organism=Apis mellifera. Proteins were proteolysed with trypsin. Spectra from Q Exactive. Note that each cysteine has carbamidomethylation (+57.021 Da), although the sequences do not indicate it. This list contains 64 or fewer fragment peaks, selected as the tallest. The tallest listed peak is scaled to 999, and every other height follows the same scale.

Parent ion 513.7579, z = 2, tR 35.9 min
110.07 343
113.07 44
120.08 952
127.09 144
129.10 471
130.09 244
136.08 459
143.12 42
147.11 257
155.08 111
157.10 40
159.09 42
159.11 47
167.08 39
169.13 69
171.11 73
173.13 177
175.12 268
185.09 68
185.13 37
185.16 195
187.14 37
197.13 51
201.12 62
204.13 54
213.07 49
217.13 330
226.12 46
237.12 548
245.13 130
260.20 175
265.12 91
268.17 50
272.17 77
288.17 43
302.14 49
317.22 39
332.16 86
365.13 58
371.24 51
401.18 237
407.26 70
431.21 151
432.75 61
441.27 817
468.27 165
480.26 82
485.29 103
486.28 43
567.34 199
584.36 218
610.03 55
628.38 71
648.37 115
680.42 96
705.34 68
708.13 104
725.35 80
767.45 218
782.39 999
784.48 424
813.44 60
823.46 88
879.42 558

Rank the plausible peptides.
FPGTGCFIK
Confidence: 99%
Not ruled out: none in contention

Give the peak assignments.
Imm-F (120.08), y1-H2O (129.10), y1-NH3 (130.09), y1 (147.11), a2 (217.13), b2 (245.13), y2 (260.20), y3 (407.26), y8-H2O^2 (431.21), y7 (782.39)

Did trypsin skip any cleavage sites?
It has none.

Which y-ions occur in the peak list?
y1, y2, y3 and y7.

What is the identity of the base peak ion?
The ion y7 gives the peak at m/z 782.39; it corresponds to the last 7 residues (GTGCFIK), charge 1+.